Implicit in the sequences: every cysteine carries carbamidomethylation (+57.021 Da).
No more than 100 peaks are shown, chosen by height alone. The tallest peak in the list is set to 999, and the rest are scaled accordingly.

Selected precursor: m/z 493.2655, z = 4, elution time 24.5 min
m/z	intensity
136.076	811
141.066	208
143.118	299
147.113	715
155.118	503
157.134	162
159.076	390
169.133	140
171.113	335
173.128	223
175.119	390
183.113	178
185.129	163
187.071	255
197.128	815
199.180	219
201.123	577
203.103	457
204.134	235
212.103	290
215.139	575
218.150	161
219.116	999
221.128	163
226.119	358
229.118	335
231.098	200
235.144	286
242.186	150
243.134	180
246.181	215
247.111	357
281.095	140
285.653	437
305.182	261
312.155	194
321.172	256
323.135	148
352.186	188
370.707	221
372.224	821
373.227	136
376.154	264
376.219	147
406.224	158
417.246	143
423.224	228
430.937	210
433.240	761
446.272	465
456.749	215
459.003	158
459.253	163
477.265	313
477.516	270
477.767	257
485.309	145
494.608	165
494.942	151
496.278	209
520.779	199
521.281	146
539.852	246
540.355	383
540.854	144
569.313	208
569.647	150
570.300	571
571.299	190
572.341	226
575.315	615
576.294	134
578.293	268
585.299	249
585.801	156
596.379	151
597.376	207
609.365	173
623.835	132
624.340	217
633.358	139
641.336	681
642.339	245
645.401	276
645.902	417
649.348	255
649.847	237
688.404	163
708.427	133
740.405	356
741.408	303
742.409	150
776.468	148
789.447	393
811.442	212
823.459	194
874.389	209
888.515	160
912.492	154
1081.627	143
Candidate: M(+15.99)VEIALKEGATAVAHGATGK, secure
Modified residues: oxidation on M1
Molecular formula: C84H144N24O28S
Calculated mass: 1969.0303 Da
Bonds covered: 15 of 19
Protein: Argininosuccinate synthase (argG, A3DBU1)
Organism: Acetivibrio thermocellus
Measured neutral mass: 1969.033 Da
Stretches of unproven order: M1-V2, I4-L6, G9-A10
Assigned peaks:
| m/z | ion |
|---|---|
| 147.113 | y1 |
| 204.134 | y2 |
| 305.182 | y3 |
| 376.219 | y4 |
| 433.240 | y5 |
| 570.300 | y6 |
| 285.653 | y6^2 |
| 641.336 | y7 |
| 321.172 | y7^2 |
| 740.405 | y8 |
| 370.707 | y8^2 |
| 811.442 | y9 |
| 406.224 | y9^2 |
| 912.492 | y10 |
| 456.749 | y10^2 |
| 520.779 | y12^2 |
| 585.299 | y13^2 |
| 649.348 | y14^2 |
| 575.315 | y18^3 |
| 247.111 | b2 |
| 376.154 | b3 |
| 576.294 | y13-H2O^2 |
| 183.113 | b2-CH4SO |
| 312.155 | b3-CH4SO |
| 496.278 | b5-CH4SO |
| 609.365 | b6-CH4SO |
| 219.116 | a2 |
| 477.265 | parent-CH4SO^4 |
| 477.516 | parent-CH4SO^4 iso1 |
| 477.767 | parent-CH4SO^4 iso2 |
| 521.281 | y12^2 iso1 |
| 571.299 | y6 iso1 |
| 585.801 | y13^2 iso1 |
| 642.339 | y7 iso1 |
| 649.847 | y14^2 iso1 |
| 741.408 | y8 iso1 |
| 742.409 | y8 iso2 |
Probable co-eluting peptide: VAVKPTPTISIPQK (3+), giving b2 171.113, y3 372.224, y4 485.309, y5 572.341, b6 596.379, y10 1081.627

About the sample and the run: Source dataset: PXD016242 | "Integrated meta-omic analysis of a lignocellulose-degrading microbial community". Sample conditions: organism: SEM1b microbial consortium (Ruminiclostridium thermocellum, Coprothermobacter proteolyticus, Methanothermobacter thermautotrophicus and others); material: cells from culture; medium: spruce cellulose medium; time: 23 h. Protein cleavage by trypsin. Instrument: Q Exactive; fragmentation: HCD.